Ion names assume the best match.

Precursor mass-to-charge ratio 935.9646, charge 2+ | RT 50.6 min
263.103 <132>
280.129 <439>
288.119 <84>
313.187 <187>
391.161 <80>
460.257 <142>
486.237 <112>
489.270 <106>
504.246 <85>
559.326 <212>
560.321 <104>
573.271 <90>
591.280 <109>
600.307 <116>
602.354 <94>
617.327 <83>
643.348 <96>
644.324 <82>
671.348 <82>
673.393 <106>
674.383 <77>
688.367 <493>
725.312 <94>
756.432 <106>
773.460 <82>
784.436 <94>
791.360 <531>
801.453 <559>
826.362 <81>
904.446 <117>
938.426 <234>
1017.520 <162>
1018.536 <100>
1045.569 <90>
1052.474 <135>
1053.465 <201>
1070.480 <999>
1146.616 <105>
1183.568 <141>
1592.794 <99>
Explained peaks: 263.103: y2-NH3; 280.129: y2; 288.119: int. SAE; 313.187: b3; 391.161: y3-H2O; 460.257: b4; 489.270: int. FVEL; 504.246: int. QFVE; 559.326: b5; 591.280: int. PFTSAS; 671.348: b6-NH3; 688.367: b6; 725.312: y7; 773.460: a7; 801.453: b7; 826.362: y8; 1045.569: b9; 1052.474: y10-H2O; 1070.480: y10; 1146.616: b10; 1183.568: y11
Peptide matches: {"LAQFVELPFTSASAEFN": 0.99}
Formula: C87H127N19O27 | Monoisotopic mass: 1869.9149 Da | Error: -0.1 ppm | Intensity explained: 63% | Backbone bonds with an ion: 8 of 16 | Taxon: Ferrimicrobium acidiphilum | Observed mass: 1869.915 Da | Stretches of unproven order: L1-Q3, P8-F9, S11-E15, F16-N17

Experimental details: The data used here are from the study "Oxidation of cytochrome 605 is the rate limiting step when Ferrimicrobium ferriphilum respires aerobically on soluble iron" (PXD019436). Biological source: Ferrimicrobium acidiphilum DSM 19497. Experimental condition: strain: DSM 19497; material: cells. Protease for the digest: trypsin. Run on Orbitrap Fusion, fragmented with HCD.